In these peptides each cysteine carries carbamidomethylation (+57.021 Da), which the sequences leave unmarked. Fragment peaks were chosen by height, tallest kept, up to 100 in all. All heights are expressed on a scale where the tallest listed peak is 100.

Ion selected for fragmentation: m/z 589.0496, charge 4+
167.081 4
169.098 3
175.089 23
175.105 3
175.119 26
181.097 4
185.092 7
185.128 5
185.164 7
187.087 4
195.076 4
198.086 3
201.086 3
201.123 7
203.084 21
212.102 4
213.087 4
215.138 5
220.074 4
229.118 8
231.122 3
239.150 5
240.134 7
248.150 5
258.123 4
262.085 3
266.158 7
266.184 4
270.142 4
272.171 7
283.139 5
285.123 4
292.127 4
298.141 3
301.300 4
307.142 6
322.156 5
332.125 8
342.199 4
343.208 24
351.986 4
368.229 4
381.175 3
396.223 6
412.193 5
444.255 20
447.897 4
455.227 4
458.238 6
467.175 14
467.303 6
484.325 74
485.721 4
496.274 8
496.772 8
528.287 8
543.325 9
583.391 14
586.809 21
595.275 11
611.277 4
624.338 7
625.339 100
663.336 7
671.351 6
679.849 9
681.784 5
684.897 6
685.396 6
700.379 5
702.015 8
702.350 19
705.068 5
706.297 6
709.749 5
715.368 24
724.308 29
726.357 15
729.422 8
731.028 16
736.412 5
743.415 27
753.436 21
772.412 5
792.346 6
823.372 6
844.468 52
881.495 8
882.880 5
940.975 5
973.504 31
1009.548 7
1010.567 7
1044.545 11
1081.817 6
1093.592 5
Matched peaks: y1 at 175.119 | y2 at 272.171 | y3 at 343.208 | y5 at 528.287 | y6 at 625.339 | y7 at 753.436 | y8 at 881.495 | y9 at 1009.548 | y10 2+ at 586.809 | y11 2+ at 679.849 | y12 2+ at 715.368 | y7-NH3 at 736.412 | b5-H2O at 455.227 | b8-H2O at 792.346 | internal PGQ at 283.139
Matches:
1. ASQSVSSYLAWYQQKPGQAPR isolated at M+1	90%
Elemental formula: C105H158N30O32
Monoisotopic mass: 2351.1658 Da
Share of listed intensity explained: 28%
Neutral mass: 2352.169 Da (M+1 peak)

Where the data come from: Source organism: Homo sapiens. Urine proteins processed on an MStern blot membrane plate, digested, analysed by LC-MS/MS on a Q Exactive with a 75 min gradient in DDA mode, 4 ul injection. Conditions of this sample: material: urine; method: MStern blot, Q Exactive, 75 min gradient, DDA. Protease for the digest: trypsin. Fragmentation used: HCD.